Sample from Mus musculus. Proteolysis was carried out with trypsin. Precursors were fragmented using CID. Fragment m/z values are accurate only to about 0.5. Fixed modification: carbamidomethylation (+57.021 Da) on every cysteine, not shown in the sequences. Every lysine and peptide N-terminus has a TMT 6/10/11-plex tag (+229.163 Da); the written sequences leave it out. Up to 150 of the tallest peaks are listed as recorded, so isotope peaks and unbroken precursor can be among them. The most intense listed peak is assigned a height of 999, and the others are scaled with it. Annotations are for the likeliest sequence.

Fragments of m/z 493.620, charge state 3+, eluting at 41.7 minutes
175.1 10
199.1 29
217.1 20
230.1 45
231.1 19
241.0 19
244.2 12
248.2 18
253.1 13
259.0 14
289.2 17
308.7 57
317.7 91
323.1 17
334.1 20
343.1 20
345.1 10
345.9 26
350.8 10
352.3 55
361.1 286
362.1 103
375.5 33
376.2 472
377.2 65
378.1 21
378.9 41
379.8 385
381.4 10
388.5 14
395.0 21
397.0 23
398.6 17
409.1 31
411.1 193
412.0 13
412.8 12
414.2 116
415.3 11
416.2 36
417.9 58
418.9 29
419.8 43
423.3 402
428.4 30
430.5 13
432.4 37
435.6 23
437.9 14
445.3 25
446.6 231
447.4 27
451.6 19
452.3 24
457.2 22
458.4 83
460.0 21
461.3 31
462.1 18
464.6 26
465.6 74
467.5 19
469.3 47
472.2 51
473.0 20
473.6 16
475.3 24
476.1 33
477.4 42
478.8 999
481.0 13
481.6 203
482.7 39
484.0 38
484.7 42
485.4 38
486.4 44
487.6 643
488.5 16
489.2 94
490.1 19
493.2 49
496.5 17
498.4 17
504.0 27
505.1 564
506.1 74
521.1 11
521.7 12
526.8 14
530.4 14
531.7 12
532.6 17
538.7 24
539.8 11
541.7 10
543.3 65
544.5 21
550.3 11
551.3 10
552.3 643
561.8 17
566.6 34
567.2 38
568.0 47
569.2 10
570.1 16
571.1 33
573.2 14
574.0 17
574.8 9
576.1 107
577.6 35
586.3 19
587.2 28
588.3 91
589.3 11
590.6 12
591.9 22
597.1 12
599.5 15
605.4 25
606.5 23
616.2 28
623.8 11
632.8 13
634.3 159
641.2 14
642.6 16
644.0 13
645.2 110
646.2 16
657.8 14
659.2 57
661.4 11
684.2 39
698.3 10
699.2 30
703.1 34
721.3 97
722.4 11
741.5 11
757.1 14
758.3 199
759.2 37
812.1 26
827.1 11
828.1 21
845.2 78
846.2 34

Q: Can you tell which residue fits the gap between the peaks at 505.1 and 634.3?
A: The gap comes to 129.2. The residue that fits is glutamate (E), residue mass 129.0.

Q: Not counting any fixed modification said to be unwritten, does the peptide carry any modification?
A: None to report.

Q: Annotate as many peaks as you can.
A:
mz,ion
376.2,y(1) +K
505.1,y(2) +E
634.3,y(3) +E
317.7,y(3)++
721.3,y(4) +S
361.1,y(4)++
481.6,y(6)++ +QL
343.1,b(1) +L
645.2,b(4) +SSQ
758.3,b(5) +L
379.8,b(5)++
423.3,b(6)++ +S
552.3,b(8)++ +EE
414.2,b(6)-H2O++
478.8,b(7)-H2O++
489.2,a(3)
377.2,y(1) isotope
506.1,y(2) isotope
646.2,b(4) isotope
722.4,y(4) isotope
759.2,b(5) isotope

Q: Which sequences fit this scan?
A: LSSQLSEEK, confident